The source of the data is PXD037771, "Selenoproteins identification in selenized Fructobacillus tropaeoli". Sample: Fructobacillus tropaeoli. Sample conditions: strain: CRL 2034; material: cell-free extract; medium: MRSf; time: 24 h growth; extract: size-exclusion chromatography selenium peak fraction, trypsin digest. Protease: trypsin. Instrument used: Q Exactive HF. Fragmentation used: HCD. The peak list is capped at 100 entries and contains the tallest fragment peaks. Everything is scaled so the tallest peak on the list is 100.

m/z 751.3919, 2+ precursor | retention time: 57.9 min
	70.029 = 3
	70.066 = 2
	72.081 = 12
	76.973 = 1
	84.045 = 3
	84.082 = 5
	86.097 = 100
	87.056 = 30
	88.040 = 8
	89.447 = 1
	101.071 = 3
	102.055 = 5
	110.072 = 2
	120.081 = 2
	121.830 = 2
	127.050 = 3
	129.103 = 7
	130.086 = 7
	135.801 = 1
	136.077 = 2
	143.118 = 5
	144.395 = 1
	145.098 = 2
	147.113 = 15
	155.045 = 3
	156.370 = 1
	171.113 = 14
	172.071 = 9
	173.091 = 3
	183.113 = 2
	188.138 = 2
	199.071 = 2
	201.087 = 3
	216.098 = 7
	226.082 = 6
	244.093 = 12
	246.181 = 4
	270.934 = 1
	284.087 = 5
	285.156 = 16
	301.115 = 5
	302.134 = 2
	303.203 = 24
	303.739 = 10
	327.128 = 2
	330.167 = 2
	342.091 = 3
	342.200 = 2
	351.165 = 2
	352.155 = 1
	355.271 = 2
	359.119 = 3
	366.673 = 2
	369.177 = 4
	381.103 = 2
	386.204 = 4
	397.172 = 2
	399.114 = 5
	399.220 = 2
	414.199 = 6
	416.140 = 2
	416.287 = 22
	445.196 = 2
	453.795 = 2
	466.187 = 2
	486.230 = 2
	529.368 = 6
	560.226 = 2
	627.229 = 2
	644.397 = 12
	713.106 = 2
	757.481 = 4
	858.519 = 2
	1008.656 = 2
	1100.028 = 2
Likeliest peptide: LGNEDDTLDILGVK
Posterior probability: 0.99
Molecular formula: C64H108N16O25 | Monoisotopic mass: 1500.7672 Da | Mass error: +1.4 ppm | Share of listed intensity explained: 79% | Cleavages seen: 10 of 13 | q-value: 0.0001
Fragment annotation: [(86.097, "imm(L/I)"), (87.056, "imm(N)"), (303.203, "y3"), (416.287, "y4"), (285.156, "b3"), (147.113, "y1"), (171.113, "b2"), (72.081, "imm(V)"), (244.093, "int NE"), (644.397, "y6"), (172.071, "int GN"), (88.040, "imm(D)"), (129.103, "y1-H2O"), (216.098, "int NE-CO"), (130.086, "y1-NH3"), (529.368, "y5"), (226.082, "int NE-H2O"), (414.199, "b4"), (102.055, "imm(E)"), (301.115, "int GNE"), (143.118, "a2"), (84.082, "imm(K-NH3)"), (757.481, "y7"), (246.181, "y2"), (386.204, "a4"), (84.045, "imm(E-H2O)"), (359.119, "int NED"), (342.200, "int LDI"), (397.172, "b4-NH3"), (416.140, "int GNED"), (627.229, "b6-NH3"), (330.167, "int DTL")]